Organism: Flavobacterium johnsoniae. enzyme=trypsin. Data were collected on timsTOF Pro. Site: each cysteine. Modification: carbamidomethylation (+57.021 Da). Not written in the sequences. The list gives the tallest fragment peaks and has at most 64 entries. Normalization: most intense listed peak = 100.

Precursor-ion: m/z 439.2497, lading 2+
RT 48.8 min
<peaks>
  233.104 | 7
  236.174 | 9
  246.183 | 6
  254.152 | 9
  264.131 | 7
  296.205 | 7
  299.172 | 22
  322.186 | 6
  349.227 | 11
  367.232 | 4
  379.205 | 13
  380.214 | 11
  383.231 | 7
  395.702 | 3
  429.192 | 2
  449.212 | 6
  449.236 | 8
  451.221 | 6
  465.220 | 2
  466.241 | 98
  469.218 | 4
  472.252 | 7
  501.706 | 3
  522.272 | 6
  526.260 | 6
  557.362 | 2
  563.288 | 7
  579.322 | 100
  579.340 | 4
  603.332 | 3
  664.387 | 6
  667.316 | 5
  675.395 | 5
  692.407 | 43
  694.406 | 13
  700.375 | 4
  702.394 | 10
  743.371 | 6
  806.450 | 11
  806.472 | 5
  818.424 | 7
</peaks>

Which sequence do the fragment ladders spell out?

Neutral precursor mass: 876.485 Da, from m/z 439.2497 at charge 2+.

The y ladder begins at 19.018 (water plus a proton) and is read from the C-terminus:
y2 322.186: +303.168 = a gap consistent with F + R
y3 379.205: +57.019 = G
y4 466.241: +87.036 = S
y5 579.322: +113.081 = L/I
y6 692.407: +113.085 = L/I
y7 806.450: +114.043 = N
Subtract the last y ion from the whole peptide (MH+): 71.04 = A

So far the sequence reads ANLLSG{303.168}, with masses in place of the unread parts. Leu and Ile weigh the same, so both are written L.

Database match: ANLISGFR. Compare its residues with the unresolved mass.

303.168 Da is FR, whose residues add up to 303.170.
The whole peptide comes to 876.482 Da, against 876.485 measured.

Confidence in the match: 99%
Identified fragments:
322.186	y2
379.205	y3
466.241	y4
579.322	y5
692.407	y6
806.450	y7
299.172	b3
449.212	y4-NH3